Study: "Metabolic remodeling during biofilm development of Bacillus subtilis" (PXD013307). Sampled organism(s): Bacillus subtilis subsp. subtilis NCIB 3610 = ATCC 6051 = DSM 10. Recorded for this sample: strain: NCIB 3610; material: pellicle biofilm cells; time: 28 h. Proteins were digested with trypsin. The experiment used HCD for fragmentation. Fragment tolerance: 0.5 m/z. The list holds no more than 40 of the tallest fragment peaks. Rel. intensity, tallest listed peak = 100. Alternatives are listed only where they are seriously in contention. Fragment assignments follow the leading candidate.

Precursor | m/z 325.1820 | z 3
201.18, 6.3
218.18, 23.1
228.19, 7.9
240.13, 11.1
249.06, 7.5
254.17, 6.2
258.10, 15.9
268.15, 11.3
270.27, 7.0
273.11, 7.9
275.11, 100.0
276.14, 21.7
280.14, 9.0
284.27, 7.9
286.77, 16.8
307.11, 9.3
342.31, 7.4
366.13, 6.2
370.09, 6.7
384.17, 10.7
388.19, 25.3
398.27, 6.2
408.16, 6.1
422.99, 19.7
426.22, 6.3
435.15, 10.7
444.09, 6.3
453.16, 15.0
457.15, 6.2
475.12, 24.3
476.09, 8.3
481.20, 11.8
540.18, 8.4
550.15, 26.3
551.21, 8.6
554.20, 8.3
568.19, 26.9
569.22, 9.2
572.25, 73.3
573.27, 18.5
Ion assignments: y2 +AK 218.18, y3 +G 275.11, y4 +L 388.19, y6 +PS 572.25, y6^2+ 286.77, y9^2+ +SGK 422.99, y3-17 258.10, b4-18 384.17, b5-18 481.20, b6-18 568.19, b6-18 iso1 569.22, y6 iso1 573.27
Proposed sequence: ESGKPSLGAK (99%)
Modified residues: none; Molecular formula: C41H72N12O15; Error: +0.2 ppm; Matched intensity: 56%; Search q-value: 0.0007; Source protein: Uncharacterized protein YvlB (yvlB, O34628); Residues: 60-69; Organism: Bacillus subtilis; Order taken from the database: S2-K4, P5-S6, A9-K10